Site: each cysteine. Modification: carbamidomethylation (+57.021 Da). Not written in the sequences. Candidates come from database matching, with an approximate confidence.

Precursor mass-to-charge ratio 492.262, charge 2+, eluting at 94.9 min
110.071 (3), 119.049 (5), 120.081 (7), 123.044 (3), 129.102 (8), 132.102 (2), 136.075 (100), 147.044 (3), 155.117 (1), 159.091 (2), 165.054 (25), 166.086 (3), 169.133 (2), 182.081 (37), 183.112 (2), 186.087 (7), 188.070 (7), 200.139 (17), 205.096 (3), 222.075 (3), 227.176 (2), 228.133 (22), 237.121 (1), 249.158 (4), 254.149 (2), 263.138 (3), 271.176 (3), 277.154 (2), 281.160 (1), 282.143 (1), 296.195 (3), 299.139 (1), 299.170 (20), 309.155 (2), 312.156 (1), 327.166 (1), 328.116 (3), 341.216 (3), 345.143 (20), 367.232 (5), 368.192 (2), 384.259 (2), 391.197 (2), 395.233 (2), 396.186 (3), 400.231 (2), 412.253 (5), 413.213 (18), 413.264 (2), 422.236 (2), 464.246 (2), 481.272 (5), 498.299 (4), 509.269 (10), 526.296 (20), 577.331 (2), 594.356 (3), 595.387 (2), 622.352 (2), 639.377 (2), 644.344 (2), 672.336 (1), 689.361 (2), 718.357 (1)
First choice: NLANIIYY
How sure: 99%
Other possibilities: -
Elemental formula: C47H70N10O13 | Neutral mass: 982.509 Da | Stretches of unproven order: N1-L2
Fragment annotation:
| m/z | ion |
|---|---|
| 136.075 | Y immonium |
| 182.081 | y1 |
| 186.087 | int. AN |
| 200.139 | a2 |
| 227.176 | int. II |
| 228.133 | b2 |
| 249.158 | int. IY-CO |
| 271.176 | a3 |
| 277.154 | int. IY |
| 281.160 | b3-H2O |
| 282.143 | b3-NH3 |
| 299.170 | b3 |
| 341.216 | int. NII |
| 345.143 | y2 |
| 396.186 | b4-NH3 |
| 412.253 | int. LANI |
| 413.213 | b4 |
| 498.299 | a5 |
| 509.269 | b5-NH3 |
| 526.296 | b5 |
| 622.352 | b6-NH3 |
| 639.377 | b6 |

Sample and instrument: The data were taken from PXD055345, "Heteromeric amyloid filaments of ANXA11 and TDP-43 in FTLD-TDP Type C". This one is from Homo sapiens. Sarkosyl-insoluble filaments were extracted from cortex of individuals with FTLD-TDP Type C and analysed by chymotryptic peptide mass spectrometry. The aim was to identify the proteins that make up the filaments, including ANXA11 together with TDP-43. Runs are STAGE-tip peptide fractions from two individuals. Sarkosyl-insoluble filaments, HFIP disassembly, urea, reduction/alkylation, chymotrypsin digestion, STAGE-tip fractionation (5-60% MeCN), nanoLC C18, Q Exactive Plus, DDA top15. The sample: material: prefrontal cortex, sarkosyl-insoluble filament extract; clinical group: FTLD-TDP type C; extract: sarkosyl-insoluble, chymotrypsin digest; fraction: 5. Cleavage enzyme: chymotrypsin. Instrument: Q Exactive Plus (fragmentation by HCD).